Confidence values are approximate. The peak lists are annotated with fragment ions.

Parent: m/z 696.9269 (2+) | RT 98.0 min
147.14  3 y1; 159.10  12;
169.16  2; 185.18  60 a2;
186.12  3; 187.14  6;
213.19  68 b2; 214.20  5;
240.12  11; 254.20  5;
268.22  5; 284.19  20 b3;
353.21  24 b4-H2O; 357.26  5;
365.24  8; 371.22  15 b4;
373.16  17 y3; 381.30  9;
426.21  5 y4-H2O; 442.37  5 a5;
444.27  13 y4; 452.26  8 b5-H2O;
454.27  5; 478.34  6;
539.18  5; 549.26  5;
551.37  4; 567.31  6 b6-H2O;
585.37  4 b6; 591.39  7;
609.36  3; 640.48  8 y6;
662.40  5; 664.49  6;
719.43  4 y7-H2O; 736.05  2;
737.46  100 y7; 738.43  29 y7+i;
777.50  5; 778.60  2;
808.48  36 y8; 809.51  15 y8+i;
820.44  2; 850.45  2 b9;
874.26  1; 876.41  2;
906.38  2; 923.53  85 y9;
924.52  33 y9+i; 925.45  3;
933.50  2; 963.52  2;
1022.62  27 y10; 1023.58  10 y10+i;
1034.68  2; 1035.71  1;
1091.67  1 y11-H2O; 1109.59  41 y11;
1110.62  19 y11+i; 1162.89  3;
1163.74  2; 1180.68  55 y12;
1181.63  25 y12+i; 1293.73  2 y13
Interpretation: VLASVDAPPVALLK
Estimated confidence: 0.99
Mods: none; Elemental formula: C65H113N15O18; Calculated monoisotopic mass: 1391.8388 Da; Precursor error: +0.3 ppm; Backbone bonds with an ion: 12 of 13; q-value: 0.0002; Source protein: Fatty-acid amide hydrolase 2-B (faah2b, Q05AM4); Measured neutral mass: 1391.839 Da

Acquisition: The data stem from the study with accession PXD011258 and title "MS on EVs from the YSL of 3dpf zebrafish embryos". Sampled organism(s): Danio rerio. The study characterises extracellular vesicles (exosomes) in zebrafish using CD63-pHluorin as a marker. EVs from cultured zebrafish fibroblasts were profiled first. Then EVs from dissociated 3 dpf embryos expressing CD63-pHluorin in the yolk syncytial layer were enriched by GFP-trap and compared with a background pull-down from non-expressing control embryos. The proteins were cleaved with trypsin. Instrument used: LTQ Orbitrap. Fragmentation used: HCD. Fragment tolerance: 0.5 m/z.